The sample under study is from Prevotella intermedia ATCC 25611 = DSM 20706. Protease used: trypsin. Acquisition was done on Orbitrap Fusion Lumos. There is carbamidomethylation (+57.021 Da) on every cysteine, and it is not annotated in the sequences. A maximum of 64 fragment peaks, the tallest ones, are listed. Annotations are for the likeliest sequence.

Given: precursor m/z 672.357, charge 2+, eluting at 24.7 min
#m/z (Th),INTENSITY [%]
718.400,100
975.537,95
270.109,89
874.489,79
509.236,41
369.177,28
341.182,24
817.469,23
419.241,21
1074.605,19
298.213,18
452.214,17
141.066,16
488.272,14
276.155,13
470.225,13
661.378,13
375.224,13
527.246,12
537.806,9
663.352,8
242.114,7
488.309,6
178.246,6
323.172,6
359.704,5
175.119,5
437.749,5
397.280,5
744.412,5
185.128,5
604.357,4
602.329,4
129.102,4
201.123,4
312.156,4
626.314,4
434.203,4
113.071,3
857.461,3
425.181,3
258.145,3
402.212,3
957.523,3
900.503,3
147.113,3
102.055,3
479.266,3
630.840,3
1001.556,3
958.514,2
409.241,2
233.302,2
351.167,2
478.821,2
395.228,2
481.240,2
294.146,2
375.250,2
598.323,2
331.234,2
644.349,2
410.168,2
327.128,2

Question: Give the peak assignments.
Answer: 718.400 is y7, 975.537 is y10, 270.109 is b3, 874.489 is y9, 509.236 is b6-H2O, 369.177 is b4, 341.182 is a4, 817.469 is y8, 419.241 is y3, 1074.605 is y11, 452.214 is b5-H2O, 141.066 is b2, 488.272 is y10^2, 470.225 is b5, 661.378 is y6, 527.246 is b6, 537.806 is y11^2, 663.352 is precursor-H2O^2, 242.114 is a3, 359.704 is y7^2, 175.119 is y1, 437.749 is y9^2, 604.357 is y5, 602.329 is y12^2, 201.123 is int VT, 626.314 is b7, 113.071 is a2, 857.461 is y9-NH3, 258.145 is int VTG, 402.212 is y3-NH3, 957.523 is y10-H2O, 102.055 is immonium E, 479.266 is y10-H2O^2, 630.840 is y13^2, 958.514 is y10-NH3, 409.241 is y8^2, 351.167 is b4-H2O, 598.323 is a7, 644.349 is y6-NH3

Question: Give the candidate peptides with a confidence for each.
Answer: (+26)-GGEVTGVGGGKPFR (confidence 90%)

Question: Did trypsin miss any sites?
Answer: It has none.

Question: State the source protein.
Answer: GldJ (porK, A0A0H5BME7), residues 35 to 48 (not unique: other genes encoding it, 3).

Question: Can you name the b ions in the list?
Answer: b2, b3, b4, b5, b6 and b7.

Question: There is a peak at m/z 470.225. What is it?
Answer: m/z 470.225 is assigned as b5, that is, the first 5 residues (GGEVT), charge 1+.